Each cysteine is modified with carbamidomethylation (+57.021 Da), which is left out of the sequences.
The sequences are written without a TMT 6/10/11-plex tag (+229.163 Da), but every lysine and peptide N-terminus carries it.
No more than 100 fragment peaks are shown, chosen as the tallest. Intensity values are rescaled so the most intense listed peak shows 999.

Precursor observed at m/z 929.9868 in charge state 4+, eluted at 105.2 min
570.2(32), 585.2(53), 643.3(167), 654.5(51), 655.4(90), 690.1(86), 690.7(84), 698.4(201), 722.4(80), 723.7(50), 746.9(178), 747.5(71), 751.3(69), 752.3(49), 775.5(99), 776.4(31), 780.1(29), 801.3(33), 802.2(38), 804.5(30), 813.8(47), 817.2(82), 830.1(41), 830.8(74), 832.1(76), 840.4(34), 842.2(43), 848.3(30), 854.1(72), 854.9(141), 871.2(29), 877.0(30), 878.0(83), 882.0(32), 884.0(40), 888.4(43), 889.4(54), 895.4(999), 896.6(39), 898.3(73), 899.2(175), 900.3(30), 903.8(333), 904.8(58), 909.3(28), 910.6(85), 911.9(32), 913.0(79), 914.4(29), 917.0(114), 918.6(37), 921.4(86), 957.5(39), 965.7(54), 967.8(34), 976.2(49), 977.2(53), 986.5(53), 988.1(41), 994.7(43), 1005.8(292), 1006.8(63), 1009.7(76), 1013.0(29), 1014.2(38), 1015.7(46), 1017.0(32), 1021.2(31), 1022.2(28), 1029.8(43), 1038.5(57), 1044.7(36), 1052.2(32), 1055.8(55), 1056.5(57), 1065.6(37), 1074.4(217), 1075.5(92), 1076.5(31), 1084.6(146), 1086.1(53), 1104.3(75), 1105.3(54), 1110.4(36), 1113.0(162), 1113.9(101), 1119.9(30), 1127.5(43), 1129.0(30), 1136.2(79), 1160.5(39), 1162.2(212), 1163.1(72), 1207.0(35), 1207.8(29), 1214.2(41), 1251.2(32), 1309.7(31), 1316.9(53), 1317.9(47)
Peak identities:
y19++	1084.6
y20++	1113.0
b13++	746.9
b14++	775.5
y17++ or y7	1005.8
Suggested sequence: FGQAATM[+15.9949]EGIGAIGGTPPAFNRPAPGAEFAPNK (fairly confident, 90%)
Modifications: oxidation on M7; Error: -0.1 ppm; Share of listed intensity explained: 11%; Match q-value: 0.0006; From protein: Non-POU domain-containing octamer-binding protein (Nono, Q99K48); Organism: Mus musculus; Neutral mass: 3715.918 Da; Order taken from the database: F1-I13, G15-K33

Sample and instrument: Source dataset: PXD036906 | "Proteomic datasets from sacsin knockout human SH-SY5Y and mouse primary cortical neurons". Sample species: Mus musculus. Proteins were proteolysed with trypsin. Fragmented by CID. Fragment masses are of low resolution, good to about 0.5 m/z.